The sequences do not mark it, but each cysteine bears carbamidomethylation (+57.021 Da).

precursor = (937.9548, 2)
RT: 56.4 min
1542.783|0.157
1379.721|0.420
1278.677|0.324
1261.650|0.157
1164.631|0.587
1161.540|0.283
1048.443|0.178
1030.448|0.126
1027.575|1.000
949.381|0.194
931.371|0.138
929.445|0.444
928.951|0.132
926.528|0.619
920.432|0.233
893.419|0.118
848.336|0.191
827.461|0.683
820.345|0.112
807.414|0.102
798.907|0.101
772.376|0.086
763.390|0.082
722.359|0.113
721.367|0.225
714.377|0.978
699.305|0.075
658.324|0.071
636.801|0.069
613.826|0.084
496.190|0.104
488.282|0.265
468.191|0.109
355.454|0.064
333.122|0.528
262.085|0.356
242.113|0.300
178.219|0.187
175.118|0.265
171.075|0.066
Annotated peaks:
* 175.118 = y1
* 488.282 = y4
* 714.377 = y6
* 827.461 = y7
* 926.528 = y8
* 1027.575 = y9
* 1164.631 = y10
* 1278.677 = y11
* 1379.721 = y12
* 1542.783 = y13
* 807.414 = y14^2
* 262.085 = b2
* 333.122 = b3
* 496.190 = b4
* 848.336 = b7
* 949.381 = b8
* 1048.443 = b9
* 1161.540 = b10
* 1261.650 = y11-NH3
* 763.390 = y13-NH3^2
* 798.907 = y14-NH3^2
* 931.371 = b8-H2O
* 1030.448 = b9-H2O
* 468.191 = a4
* 928.951 = p-H2O^2
* 929.445 = p-NH3^2
Match: TCAYTNHTVLPEALER (prob. 0.99)
Mods: only the fixed ones
Chemical formula: C80H127N23O27S
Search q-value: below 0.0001
Observed mass: 1873.895 Da
Residues whose order the peaks leave open: T1-C2, P11-E12, A13-E15

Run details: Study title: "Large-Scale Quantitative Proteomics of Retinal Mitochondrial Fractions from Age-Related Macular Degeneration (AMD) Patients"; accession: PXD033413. The sample was taken from Homo sapiens. Recorded for this sample: material: retinal pigment epithelium, organelle-enriched fraction; clinical group: early AMD (Minnesota Grading System stage 2). Digestion: trypsin. Source instrument: Orbitrap Fusion Lumos.